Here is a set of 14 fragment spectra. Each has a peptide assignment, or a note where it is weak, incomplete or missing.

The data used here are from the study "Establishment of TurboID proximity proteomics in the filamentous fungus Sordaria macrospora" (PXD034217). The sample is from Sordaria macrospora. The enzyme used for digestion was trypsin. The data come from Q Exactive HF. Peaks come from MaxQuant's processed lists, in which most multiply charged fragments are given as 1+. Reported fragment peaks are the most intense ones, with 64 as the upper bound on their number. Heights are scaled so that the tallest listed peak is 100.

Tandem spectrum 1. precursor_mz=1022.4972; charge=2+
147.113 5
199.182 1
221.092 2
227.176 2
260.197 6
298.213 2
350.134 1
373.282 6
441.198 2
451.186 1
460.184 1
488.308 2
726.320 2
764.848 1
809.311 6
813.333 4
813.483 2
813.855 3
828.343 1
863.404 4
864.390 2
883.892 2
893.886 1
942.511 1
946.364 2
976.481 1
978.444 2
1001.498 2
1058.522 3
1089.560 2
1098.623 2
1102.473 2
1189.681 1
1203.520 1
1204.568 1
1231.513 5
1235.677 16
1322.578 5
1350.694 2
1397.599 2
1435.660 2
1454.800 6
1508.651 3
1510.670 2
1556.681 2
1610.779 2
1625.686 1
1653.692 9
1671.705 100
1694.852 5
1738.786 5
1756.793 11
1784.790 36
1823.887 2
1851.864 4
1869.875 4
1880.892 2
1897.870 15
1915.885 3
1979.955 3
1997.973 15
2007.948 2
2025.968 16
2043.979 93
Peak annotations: 147.113 y_1 | 260.197 y_2 | 373.282 y_3 | 488.308 y_4 | 942.511 y_8 | 1098.623 y_9 | 1235.677 y_10 | 1350.694 y_11 | 1694.852 y_14 | 1823.887 y_15 | 221.092 b_2 | 350.134 b_3 | 451.186 b_4 | 809.311 b_7 | 946.364 b_8 | 1102.473 b_9 | 1231.513 b_10 | 1556.681 b_13 | 1671.705 b_14 | 1784.790 b_15 | 1897.870 b_16 | 1653.692 b_14-H2O | 883.892 b_15-H2O++ | 1203.520 a_10 | 1756.793 a_15 | 1869.875 a_16 | 2043.979 p | 199.182 internal II-CO | 227.176 internal II | 441.198 internal PS[+27.9949]LD | 460.184 internal TGWD
Putative IDs:
  YGETGWDHREPS[+27.9949]LDIIK, probability 0.85
  anything else, probability 0.15
Explained intensity: 77%
Backbone bonds with an ion: 12 of 16
Taxon: Sordaria macrospora
Residues the ladder does not order: Y1-G2, G5-W6, P11-L13

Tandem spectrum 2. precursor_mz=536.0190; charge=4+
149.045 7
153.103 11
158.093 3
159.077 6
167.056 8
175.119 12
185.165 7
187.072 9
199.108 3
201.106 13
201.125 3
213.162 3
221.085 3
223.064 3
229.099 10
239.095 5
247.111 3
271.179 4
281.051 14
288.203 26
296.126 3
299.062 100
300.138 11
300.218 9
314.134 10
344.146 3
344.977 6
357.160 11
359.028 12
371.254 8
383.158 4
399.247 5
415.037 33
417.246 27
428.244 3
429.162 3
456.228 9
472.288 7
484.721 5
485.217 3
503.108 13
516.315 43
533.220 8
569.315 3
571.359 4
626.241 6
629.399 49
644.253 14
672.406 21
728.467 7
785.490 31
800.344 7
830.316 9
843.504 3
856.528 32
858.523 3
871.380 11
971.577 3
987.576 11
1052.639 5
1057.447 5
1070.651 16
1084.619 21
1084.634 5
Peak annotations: 175.119 y_1 | 288.203 y_2 | 417.246 y_3 | 516.315 y_4 | 629.399 y_5 | 728.467 y_6 | 785.490 y_7 | 856.528 y_8 | 987.576 y_9 | 1084.619 y_10 | 187.072 b_2 | 830.316 b_8 | 1057.447 b_11 | 158.093 y_1-NH3 | 271.179 y_2-NH3 | 159.077 a_2 | 296.126 internal DPT-H2O | 300.138 internal APM | 314.134 internal DPT | 357.160 internal GAPM | 429.162 internal DPTD | 456.228 internal PMAGV | 569.315 internal PMAGVL | 644.253 internal PTDSS[+27.9949]Q
Putative IDs:
  ADPTDSS[+27.9949]QVGAPMAGVLVELR, probability 0.25
  ADPTDS[+27.9949]SQVGAPMAGVLVELR, probability 0.25
  ADPT[+27.9949]DSSQVGAPMAGVLVELR, probability 0.15
  [+27.9949]-ADPTDSSQVGAPMAGVLVELR, probability 0.15
  anything else, probability 0.20
Taxon: Sordaria macrospora

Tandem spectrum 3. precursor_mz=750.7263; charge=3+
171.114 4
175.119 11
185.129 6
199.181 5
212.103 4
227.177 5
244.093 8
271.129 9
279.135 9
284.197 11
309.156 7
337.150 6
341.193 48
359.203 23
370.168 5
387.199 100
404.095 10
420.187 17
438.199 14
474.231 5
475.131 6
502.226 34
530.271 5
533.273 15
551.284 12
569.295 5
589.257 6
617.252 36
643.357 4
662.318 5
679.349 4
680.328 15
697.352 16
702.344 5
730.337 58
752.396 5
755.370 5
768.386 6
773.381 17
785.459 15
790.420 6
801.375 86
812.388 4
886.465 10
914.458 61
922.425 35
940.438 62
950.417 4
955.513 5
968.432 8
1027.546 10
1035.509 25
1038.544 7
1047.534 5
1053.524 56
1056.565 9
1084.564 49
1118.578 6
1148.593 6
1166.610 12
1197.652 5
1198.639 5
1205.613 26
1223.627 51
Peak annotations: 175.119 y_1 | 387.199 y_3 | 502.226 y_4 | 617.252 y_5 | 730.337 y_6 | 801.375 y_7 | 914.458 y_8 | 1027.546 y_9 | 1084.564 y_10 | 1197.652 y_11 | 697.352 b_7 | 768.386 b_8 | 940.438 b_10 | 1053.524 b_11 | 1166.610 b_12 | 1223.627 b_13 | 337.150 b_4-NH3 | 438.199 b_5-NH3 | 551.284 b_6-NH3 | 680.328 b_7-NH3 | 922.425 b_10-H2O | 1035.509 b_11-H2O | 1148.593 b_12-H2O | 1205.613 b_13-H2O | 171.114 internal LG | 185.129 internal LA | 199.181 internal IL-CO | 227.177 internal IL | 244.093 internal AGD | 284.197 internal ILG | 569.295 internal PGATLE
Putative IDs:
  QPGATLEAGDILGILALDDPS[+27.9949]R, probability 0.85
  anything else, probability 0.15
Explained intensity: 73%
Backbone bonds with an ion: 13 of 21
Taxon: Sordaria macrospora
Residues the ladder does not order: Q1-E7, G9-D10, P20-S21

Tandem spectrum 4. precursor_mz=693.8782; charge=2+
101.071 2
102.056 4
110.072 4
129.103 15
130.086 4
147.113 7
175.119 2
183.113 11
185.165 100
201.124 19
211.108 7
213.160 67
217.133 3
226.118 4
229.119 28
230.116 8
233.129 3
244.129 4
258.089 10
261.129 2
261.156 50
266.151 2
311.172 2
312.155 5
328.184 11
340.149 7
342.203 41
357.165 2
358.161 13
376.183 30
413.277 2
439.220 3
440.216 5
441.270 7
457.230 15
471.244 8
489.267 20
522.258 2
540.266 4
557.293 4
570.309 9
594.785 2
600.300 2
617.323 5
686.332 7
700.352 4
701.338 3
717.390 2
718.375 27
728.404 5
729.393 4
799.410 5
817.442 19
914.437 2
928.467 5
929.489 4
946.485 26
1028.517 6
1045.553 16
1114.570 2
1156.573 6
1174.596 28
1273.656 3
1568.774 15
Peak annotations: 147.113 y_1 | 261.156 y_2 | 376.183 y_3 | 489.267 y_4 | 617.323 y_5 | 718.375 y_6 | 817.442 y_7 | 946.485 y_8 | 1045.553 y_9 | 1174.596 y_10 | 1273.656 y_11 | 213.160 b_2 | 342.203 b_3 | 441.270 b_4 | 570.309 b_5 | 129.103 y_1-H2O | 130.086 y_1-NH3 | 244.129 y_2-NH3 | 600.300 y_5-NH3 | 928.467 y_8-H2O | 1028.517 y_9-NH3 | 185.165 a_2 | 413.277 a_4 | 183.113 internal VT-H2O | 201.124 internal VT | 211.108 internal VE-H2O | 229.119 internal VE | 230.116 internal TQ | 328.184 internal VEV | 340.149 internal EVE-H2O | 358.161 internal EVE | 457.230 internal VEVE | 101.071 immonium Q | 102.056 immonium E
Putative IDs:
  IVEVEVTQLN[+0.9840]NK, probability 0.98
Explained intensity: 83%
Backbone bonds with an ion: 11 of 11
Taxon: Sordaria macrospora
Residues the ladder does not order: none

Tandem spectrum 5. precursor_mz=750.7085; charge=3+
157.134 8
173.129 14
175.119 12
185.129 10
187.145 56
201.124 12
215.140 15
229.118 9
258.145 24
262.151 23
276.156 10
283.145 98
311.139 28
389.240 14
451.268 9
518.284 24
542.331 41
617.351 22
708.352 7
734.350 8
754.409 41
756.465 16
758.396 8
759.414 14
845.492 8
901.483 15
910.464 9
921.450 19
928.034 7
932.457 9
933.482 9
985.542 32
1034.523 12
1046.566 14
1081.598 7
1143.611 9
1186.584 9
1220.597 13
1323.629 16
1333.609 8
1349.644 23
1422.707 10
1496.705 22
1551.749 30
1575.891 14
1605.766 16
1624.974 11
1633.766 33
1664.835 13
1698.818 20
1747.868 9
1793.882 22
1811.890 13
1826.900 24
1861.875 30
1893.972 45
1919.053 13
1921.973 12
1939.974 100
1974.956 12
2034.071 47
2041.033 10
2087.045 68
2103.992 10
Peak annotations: 276.156 y_2 | 389.240 y_3 | 518.284 y_4 | 617.351 y_5 | 754.409 y_6 | 901.483 y_7 | 1826.900 y_15 | 1939.974 y_16 | 2087.045 y_17 | 311.139 b_2 | 921.450 b_7 | 1034.523 b_8 | 1220.597 b_10 | 1349.644 b_11 | 1496.705 b_12 | 1633.766 b_13 | 1861.875 b_15 | 1974.956 b_16 | 2103.992 b_17 | 258.145 y_2-H2O | 1921.973 y_16-H2O | 283.145 a_2 | 1605.766 a_13 | 201.124 internal LS[+27.9949]-CO | 229.118 internal LS[+27.9949]
Putative IDs:
  YFLS[+27.9949]RPEIGEEFHVELEK, probability 0.80
  anything else, probability 0.20

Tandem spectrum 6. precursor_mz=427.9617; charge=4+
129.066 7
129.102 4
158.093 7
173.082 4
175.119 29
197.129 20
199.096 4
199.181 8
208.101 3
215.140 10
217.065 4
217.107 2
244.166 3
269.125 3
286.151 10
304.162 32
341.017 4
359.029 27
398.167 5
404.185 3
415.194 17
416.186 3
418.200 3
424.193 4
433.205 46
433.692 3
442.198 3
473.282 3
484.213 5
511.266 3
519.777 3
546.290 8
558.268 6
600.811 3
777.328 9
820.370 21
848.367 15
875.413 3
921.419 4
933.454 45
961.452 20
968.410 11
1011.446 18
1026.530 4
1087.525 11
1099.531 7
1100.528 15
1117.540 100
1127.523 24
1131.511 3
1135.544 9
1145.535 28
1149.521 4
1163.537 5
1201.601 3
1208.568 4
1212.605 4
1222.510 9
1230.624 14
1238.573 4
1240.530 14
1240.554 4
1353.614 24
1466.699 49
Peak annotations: nothing assigned
Putative IDs: no peptide assigned

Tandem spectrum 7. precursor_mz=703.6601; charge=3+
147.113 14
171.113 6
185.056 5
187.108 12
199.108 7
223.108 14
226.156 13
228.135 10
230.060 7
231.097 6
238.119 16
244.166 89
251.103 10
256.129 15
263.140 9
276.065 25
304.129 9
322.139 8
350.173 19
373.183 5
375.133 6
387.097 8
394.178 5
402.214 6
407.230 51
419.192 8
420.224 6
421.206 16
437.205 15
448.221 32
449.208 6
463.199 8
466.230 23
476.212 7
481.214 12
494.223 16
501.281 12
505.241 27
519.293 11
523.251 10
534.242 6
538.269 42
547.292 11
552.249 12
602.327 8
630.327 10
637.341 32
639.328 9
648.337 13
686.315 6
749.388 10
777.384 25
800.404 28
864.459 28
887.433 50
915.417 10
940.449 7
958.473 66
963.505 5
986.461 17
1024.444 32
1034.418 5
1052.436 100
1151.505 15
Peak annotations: 147.113 y_1 | 244.166 y_2 | 407.230 y_3 | 538.269 y_4 | 637.341 y_5 | 800.404 y_6 | 887.433 y_7 | 958.473 y_8 | 420.224 b_4 | 519.293 b_5 | 648.337 b_6 | 777.384 b_7 | 1052.436 b_9 | 1151.505 b_10 | 226.156 y_2-H2O | 940.449 y_8-H2O | 402.214 b_4-H2O | 501.281 b_5-H2O | 630.327 b_6-H2O | 1034.418 b_9-H2O | 749.388 a_7 | 1024.444 a_9 | 171.113 internal VA | 187.108 internal SV | 223.108 internal SY-CO | 251.103 internal SY | 263.140 internal YV | 276.065 internal C[+57.0215]D | 304.129 internal ASY-H2O | 322.139 internal ASY | 350.173 internal SYV | 375.133 internal C[+57.0215]DV | 394.178 internal YVM | 421.206 internal VASY | 481.214 internal SYVM
Putative IDs:
  KFGSVT[+27.9949]EC[+57.0215]DVASYVMYPK, probability 0.85
  anything else, probability 0.15
Explained intensity: 70%
Backbone bonds with an ion: 13 of 17
Taxon: Sordaria macrospora
Residues the ladder does not order: K1-S4, C8-D9

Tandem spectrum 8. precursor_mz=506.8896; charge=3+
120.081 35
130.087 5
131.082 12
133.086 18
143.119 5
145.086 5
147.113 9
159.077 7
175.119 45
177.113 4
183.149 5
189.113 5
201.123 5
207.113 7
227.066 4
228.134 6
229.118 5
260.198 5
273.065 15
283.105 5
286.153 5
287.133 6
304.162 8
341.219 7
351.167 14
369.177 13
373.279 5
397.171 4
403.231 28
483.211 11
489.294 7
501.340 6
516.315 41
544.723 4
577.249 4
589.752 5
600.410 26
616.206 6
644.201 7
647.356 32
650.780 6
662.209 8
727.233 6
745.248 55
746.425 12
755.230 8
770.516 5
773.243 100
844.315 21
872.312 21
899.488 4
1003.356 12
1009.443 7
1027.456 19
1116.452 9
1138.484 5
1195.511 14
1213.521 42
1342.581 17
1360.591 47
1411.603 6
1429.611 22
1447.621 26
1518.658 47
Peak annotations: 175.119 y_1 | 304.162 y_2 | 403.231 y_3 | 516.315 y_4 | 647.356 y_5 | 746.425 y_6 | 1027.456 y_9 | 1213.521 y_11 | 1360.591 y_12 | 1447.621 y_13 | 483.211 y_13+++ | 159.077 b_2 | 773.243 b_8 | 872.312 b_9 | 1003.356 b_10 | 286.153 y_2-H2O | 287.133 y_2-NH3 | 1009.443 y_9-H2O | 1138.484 y_10-H2O | 1195.511 y_11-H2O | 1342.581 y_12-H2O | 1429.611 y_13-H2O | 755.230 b_8-H2O | 131.082 a_2 | 745.248 a_8 | 844.315 a_9 | 1518.658 p | 201.123 internal VE-CO | 229.118 internal VE | 120.081 immonium F
Putative IDs:
  ASFGEGGEVMLVER with a calcium ion in place of two protons (+37.947 Da) (unlocalised), probability 0.90
Taxon: Sordaria macrospora

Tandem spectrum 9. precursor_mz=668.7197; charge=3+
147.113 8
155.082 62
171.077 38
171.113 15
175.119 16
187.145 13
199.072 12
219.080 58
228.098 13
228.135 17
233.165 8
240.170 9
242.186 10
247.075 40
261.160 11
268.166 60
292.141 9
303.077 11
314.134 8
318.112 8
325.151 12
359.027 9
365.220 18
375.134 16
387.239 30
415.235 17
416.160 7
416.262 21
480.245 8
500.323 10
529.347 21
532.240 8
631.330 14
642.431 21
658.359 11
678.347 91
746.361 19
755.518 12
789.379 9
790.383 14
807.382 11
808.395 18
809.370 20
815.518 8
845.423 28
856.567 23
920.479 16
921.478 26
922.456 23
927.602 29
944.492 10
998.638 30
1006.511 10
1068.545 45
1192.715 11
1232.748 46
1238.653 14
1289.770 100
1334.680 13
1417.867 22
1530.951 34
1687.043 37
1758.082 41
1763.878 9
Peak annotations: 175.119 y_1 | 416.262 y_4 | 529.347 y_5 | 642.431 y_6 | 755.518 y_7 | 856.567 y_8 | 927.602 y_9 | 998.638 y_10 | 1192.715 y_11 | 1289.770 y_12 | 1417.867 y_13 | 1530.951 y_14 | 815.518 y_15++ | 1687.043 y_16 | 1758.082 y_17 | 247.075 b_2 | 318.112 b_3 | 375.134 b_4 | 1006.511 b_9 | 219.080 a_2 | 228.135 internal AGV
Putative IDs:
  DMAGVLKPH[+57.0215]AATLLIGAIR, probability 0.65
  DMAGVLK[+57.0215]PHAATLLIGAIR, probability 0.05
  anything else, probability 0.30

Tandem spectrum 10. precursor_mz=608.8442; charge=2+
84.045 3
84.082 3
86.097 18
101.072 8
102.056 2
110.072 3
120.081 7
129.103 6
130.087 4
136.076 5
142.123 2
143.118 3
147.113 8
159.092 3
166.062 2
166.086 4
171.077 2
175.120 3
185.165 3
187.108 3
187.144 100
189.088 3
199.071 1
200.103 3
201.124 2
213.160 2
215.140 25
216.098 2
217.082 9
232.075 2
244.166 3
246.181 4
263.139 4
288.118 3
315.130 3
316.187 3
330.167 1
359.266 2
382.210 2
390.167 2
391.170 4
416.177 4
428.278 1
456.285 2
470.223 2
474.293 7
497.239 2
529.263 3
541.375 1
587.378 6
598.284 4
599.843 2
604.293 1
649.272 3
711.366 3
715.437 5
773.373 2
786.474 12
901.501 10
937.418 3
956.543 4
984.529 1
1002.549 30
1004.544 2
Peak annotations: 147.113 y_1 | 246.181 y_2 | 359.266 y_3 | 474.293 y_4 | 587.378 y_5 | 715.437 y_6 | 786.474 y_7 | 901.501 y_8 | 1002.549 y_9 | 215.140 b_2 | 316.187 b_3 | 129.103 y_1-H2O | 130.087 y_1-NH3 | 456.285 y_4-H2O | 187.144 a_2 | 599.843 p-H2O++ | 185.165 internal IV-CO | 189.088 internal TD-CO | 199.071 internal TD-H2O | 200.103 internal AQ | 213.160 internal IV | 217.082 internal TD | 288.118 internal TDA | 315.130 internal DAQ | 330.167 internal LTD | 416.177 internal TDAQ | 84.045 immonium Q-NH3 | 84.082 immonium K-NH3 | 86.097 immonium L/I | 101.072 immonium Q
Putative IDs:
  TLTDAQIS[+27.9949]IVK, probability 0.90
Explained intensity: 76%
Backbone bonds with an ion: 9 of 10
Taxon: Sordaria macrospora
Residues the ladder does not order: T1-L2

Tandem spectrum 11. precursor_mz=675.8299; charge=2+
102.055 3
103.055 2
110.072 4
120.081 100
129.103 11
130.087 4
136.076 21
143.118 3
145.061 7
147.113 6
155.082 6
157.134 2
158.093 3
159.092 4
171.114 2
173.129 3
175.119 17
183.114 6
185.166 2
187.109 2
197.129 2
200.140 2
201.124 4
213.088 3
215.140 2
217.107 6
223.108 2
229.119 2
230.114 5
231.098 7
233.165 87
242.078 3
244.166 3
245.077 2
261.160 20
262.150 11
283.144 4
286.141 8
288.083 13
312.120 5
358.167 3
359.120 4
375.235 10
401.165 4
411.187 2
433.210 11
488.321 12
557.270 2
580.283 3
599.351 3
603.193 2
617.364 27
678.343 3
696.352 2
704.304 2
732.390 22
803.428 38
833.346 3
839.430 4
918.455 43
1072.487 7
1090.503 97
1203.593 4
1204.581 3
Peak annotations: 175.119 y_1 | 262.150 y_2 | 375.235 y_3 | 488.321 y_4 | 617.364 y_5 | 732.390 y_6 | 803.428 y_7 | 918.455 y_8 | 1090.503 y_9 | 1203.593 y_10 | 261.160 b_2 | 433.210 b_3 | 158.093 y_1-NH3 | 599.351 y_5-H2O | 1072.487 y_9-H2O | 233.165 a_2 | 173.129 internal LS-CO | 183.114 internal LS-H2O | 201.124 internal LS | 245.077 internal DE | 286.141 internal LD[+57.0215] | 288.083 internal D[+57.0215]D | 359.120 internal D[+57.0215]DA | 401.165 internal LD[+57.0215]D | 102.055 immonium E | 120.081 immonium F
Putative IDs:
  FLD[+57.0215]DADELLSR, probability 0.90
Explained intensity: 78%
Backbone bonds with an ion: 10 of 10
Taxon: Sordaria macrospora
Residues the ladder does not order: none

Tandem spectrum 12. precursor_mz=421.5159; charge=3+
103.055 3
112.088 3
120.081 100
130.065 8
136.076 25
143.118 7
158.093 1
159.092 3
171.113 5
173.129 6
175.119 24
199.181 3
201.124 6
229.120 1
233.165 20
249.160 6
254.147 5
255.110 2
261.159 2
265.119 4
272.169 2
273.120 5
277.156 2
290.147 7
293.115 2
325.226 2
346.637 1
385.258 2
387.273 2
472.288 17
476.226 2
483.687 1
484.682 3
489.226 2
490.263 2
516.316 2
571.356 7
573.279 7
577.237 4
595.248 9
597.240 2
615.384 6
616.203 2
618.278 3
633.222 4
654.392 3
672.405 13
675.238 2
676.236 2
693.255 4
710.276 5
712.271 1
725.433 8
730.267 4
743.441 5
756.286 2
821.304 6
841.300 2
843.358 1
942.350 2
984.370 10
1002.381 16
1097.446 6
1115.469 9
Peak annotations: 175.119 y_1 | 290.147 y_2 | 476.226 y_3 | 573.279 y_4 | 710.276 y_5 | 1002.381 y_7 | 1115.469 y_8 | 261.159 b_2 | 158.093 y_1-NH3 | 273.120 y_2-NH3 | 693.255 y_5-NH3 | 346.637 y_5-H2O++ | 821.304 y_6-H2O | 984.370 y_7-H2O | 233.165 a_2 | 249.160 internal LY-CO | 265.119 internal YE-CO | 277.156 internal LY | 293.115 internal YE | 112.088 immonium R-NH3 | 120.081 immonium F | 136.076 immonium Y | 159.092 immonium W
Putative IDs:
  FLYEDPWDR, carrying a sodium ion in place of a proton (+21.982 Da) at an undetermined site, probability 0.90
Taxon: Sordaria macrospora

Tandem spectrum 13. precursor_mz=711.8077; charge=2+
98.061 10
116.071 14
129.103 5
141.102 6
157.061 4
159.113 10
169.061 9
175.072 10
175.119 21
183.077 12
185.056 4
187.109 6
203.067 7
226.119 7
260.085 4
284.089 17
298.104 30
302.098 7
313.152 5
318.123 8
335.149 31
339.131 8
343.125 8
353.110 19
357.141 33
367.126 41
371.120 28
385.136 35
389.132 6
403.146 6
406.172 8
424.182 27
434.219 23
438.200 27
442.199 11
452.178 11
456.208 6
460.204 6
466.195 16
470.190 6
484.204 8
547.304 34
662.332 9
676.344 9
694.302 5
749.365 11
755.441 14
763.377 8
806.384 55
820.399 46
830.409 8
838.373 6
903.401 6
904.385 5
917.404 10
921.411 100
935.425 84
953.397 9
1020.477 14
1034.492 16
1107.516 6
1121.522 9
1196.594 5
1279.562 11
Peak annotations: 175.119 y_1 | 335.149 y_2 | 434.219 y_3 | 547.304 y_4 | 662.332 y_5 | 749.365 y_6 | 806.384 y_7 | 921.411 y_8 | 1020.477 y_9 | 1107.516 y_10 | 1279.562 y_12 | 403.146 b_4 | 318.123 y_2-NH3 | 903.401 y_8-H2O | 904.385 y_8-NH3 | 183.077 b_2-H2O | 298.104 b_3-H2O | 385.136 b_4-H2O | 484.204 b_5-H2O | 116.071 a_1 | 159.113 internal SV-CO | 175.072 internal DS-CO | 185.056 internal DS-H2O | 187.109 internal SV | 203.067 internal DS
Putative IDs:
  E[+14.0157]GDSVDGSDLVC[+57.0215]R, probability 0.70
  EGD[+14.0157]SVDGSDLVC[+57.0215]R, probability 0.10
  anything else, probability 0.20

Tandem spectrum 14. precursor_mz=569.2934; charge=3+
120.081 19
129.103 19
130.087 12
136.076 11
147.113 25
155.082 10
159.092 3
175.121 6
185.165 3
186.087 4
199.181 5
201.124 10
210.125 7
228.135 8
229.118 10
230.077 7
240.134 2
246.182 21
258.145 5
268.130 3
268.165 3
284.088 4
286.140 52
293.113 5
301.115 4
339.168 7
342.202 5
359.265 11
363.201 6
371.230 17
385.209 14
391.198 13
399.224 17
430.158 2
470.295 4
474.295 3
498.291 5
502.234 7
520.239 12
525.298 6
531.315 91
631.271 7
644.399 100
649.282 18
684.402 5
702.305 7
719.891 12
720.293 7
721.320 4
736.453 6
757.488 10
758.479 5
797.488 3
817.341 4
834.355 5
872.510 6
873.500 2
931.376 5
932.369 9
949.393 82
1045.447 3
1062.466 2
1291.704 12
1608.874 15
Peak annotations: 147.113 y_1 | 246.182 y_2 | 359.265 y_3 | 474.295 y_4 | 531.315 y_5 | 644.399 y_6 | 757.488 y_7 | 872.510 y_8 | 228.135 b_2 | 391.198 b_3 | 520.239 b_4 | 649.282 b_5 | 834.355 b_7 | 949.393 b_8 | 1062.466 b_9 | 130.087 y_1-NH3 | 210.125 b_2-H2O | 502.234 b_4-H2O | 631.271 b_5-H2O | 702.305 b_6-H2O | 817.341 b_7-NH3 | 931.376 b_8-H2O | 932.369 b_8-NH3 | 1045.447 b_9-NH3 | 129.103 a_1 | 363.201 a_3 | 186.087 internal AN | 201.124 internal DL-CO | 229.118 internal DL | 230.077 internal ND | 286.140 internal LGD | 293.113 internal YE | 301.115 internal AND | 342.202 internal DLL | 385.209 internal GDIV | 399.224 internal DLLG | 430.158 internal EAND | 136.076 immonium Y
Putative IDs:
  [+27.9949]-KAYEEANDLLGDIVK, probability 0.85
  anything else, probability 0.15
Explained intensity: 78%
Backbone bonds with an ion: 12 of 14
Taxon: Sordaria macrospora
Residues the ladder does not order: K1-A2, A6-N7